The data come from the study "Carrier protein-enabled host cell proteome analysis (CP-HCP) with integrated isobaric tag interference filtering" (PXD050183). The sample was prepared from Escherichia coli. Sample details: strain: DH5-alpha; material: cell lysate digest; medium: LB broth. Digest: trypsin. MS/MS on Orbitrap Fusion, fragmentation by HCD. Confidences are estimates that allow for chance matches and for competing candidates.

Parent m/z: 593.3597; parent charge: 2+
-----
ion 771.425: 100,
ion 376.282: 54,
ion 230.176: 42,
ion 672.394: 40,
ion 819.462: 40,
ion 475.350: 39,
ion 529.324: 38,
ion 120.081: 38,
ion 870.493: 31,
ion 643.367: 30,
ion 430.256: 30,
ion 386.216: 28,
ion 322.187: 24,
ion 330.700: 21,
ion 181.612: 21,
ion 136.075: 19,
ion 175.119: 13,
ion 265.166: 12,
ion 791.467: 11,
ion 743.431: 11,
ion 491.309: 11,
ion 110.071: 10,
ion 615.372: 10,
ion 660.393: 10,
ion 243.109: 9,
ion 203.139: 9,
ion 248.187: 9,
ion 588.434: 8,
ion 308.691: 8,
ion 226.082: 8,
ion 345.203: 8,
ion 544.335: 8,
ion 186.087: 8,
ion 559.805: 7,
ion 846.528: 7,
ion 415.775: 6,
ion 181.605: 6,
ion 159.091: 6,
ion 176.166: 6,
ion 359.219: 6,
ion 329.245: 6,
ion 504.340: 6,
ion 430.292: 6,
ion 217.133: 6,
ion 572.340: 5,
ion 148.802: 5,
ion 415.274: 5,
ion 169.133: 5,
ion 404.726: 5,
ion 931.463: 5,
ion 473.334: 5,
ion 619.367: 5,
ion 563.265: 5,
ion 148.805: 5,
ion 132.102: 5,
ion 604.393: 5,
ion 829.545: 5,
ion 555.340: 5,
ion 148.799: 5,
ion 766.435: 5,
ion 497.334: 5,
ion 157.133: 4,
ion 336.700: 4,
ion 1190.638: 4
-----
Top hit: [TMT6plex]-EAVNQVIAL
Est. probability: 0.99
Molecular formula: C50[13C]4H93N12[15N]O16; Cleavages seen: 8 of 8; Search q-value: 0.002; Protein: 2,3,4,5-tetrahydropyridine-2,6-dicarboxylate N-succinyltransferase (dapD, Q8X8Y7); Residues: 29-37; Specificity: one end was not made by the enzyme; Residues the ladder does not order: none
Fragment annotation: y1 = 132.102; y2 = 203.139; b1 = 359.219; b2 = 430.256; b3 = 529.324; a4 = 615.372; b4 = 643.367; a5 = 743.431; b5 = 771.425; b6 = 870.493